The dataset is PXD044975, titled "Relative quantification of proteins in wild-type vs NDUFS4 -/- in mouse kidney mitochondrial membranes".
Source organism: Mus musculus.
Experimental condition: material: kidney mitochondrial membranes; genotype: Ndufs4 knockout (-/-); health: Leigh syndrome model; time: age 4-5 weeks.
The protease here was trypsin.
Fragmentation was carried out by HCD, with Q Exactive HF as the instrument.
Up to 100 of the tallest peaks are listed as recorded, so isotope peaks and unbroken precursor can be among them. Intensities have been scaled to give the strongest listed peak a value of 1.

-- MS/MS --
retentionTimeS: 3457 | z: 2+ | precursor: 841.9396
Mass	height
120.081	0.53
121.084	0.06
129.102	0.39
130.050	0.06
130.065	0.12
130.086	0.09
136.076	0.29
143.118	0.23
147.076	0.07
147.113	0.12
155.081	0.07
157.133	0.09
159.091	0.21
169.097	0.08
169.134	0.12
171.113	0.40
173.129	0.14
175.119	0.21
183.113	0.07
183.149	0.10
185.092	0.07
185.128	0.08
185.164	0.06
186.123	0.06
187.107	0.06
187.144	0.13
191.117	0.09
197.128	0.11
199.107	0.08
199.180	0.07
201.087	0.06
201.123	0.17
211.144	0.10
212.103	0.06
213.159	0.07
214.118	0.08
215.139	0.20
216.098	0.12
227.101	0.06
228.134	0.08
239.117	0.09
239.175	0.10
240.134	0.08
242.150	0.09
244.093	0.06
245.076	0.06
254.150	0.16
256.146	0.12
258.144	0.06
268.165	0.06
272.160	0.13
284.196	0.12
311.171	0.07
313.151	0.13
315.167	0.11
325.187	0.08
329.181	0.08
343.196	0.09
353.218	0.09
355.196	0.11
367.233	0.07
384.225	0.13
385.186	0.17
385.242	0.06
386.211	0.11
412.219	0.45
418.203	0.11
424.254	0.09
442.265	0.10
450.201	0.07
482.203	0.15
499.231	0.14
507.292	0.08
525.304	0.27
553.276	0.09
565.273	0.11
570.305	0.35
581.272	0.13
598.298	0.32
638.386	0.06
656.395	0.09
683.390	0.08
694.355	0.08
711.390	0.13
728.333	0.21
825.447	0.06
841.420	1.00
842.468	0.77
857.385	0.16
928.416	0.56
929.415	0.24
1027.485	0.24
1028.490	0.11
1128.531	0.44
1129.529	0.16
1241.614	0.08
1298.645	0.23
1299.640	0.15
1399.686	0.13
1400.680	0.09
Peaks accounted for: y1 +Q at 147.076; y3 +RD at 418.203; y4 +F at 565.273; y5 +Y at 728.333; y6 +E at 857.385; y7 +A at 928.416; y8 +V at 1027.485; y9 +T at 1128.531; y10 +L at 1241.614; y11 +G at 1298.645; y12 +T at 1399.686; b2 +VA at 171.113; b3 +L at 284.196; b4 +T at 385.242; b5 +G at 442.265; b7 +LT at 656.395; b13^2+ at 711.390; y1-NH3 at 130.050; y2-H2O at 244.093; y2-NH3 at 245.076; b4-H2O at 367.233; b5-H2O at 424.254; b7-H2O at 638.386; a2 at 143.118; internal LTG-H2O at 254.150; internal LTG at 272.160; internal ALTG at 343.196; immonium F at 120.081; immonium Y at 136.076; immonium F iso1 at 121.084; y7 iso1 at 929.415; y8 iso1 at 1028.490; y9 iso1 at 1129.529; y11 iso1 at 1299.640; y12 iso1 at 1400.680
Best hit: VALTGLTVAEYFRDQ (confident)
Monoisotopic mass: 1681.8675 Da; Backbone bonds with an ion: 13 of 14; Protein match: ATP synthase F(1) complex catalytic subunit beta, mitochondrial (Atp5f1b, P56480); Residues: 282-296; Peptide ends: one end was not made by the enzyme; Order taken from the database: V1-A2